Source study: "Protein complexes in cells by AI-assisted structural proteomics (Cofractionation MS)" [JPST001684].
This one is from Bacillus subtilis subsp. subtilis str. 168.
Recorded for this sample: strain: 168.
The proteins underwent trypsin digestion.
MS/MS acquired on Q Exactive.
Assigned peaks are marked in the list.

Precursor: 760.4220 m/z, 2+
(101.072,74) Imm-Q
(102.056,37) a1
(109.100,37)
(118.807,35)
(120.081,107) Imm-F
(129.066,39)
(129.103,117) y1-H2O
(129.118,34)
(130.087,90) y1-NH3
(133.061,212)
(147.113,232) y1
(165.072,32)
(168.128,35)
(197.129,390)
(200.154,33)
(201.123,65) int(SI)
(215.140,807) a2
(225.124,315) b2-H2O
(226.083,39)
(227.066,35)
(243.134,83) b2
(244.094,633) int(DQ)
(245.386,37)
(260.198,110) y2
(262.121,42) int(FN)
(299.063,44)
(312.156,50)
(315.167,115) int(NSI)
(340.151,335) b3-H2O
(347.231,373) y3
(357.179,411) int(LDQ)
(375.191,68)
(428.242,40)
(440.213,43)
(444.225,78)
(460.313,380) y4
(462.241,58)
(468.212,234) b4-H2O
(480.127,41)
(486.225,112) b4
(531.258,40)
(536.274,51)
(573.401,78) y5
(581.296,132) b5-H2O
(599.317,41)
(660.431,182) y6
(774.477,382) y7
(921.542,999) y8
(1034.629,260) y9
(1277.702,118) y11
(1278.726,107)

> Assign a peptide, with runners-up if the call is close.
ELDQLFNSILSLK
Reliability: 99%

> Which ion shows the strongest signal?
Identity of m/z 921.542: y8 - the last 8 residues (FNSILSLK), charge 1+.

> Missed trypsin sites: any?
Zero missed sites.